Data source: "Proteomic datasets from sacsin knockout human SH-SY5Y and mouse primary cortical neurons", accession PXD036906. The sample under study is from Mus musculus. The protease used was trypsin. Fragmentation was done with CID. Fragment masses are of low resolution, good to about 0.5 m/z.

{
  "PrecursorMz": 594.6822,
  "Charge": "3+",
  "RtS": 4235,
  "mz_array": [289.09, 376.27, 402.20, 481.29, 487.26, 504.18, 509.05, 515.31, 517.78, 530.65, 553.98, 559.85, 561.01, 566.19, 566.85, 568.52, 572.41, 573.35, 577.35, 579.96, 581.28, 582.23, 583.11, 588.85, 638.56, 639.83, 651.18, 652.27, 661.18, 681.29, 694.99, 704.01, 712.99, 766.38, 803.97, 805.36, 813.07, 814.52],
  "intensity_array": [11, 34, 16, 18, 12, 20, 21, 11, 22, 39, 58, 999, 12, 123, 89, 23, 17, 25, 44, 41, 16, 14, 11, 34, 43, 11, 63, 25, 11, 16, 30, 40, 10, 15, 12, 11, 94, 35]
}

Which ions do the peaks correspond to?
m/z 376.27: y1
m/z 651.18: y3
m/z 566.19: b7++
m/z 704.01: b9++
m/z 652.27: y3 isotope

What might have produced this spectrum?
[+229.1629]-IREFIQDFQK[+229.1629]
Probability correct: 0.99

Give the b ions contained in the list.
b7 and b9.

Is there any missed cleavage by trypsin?
1; cleavage was missed after R2.

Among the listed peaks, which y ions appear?
y1 and y3.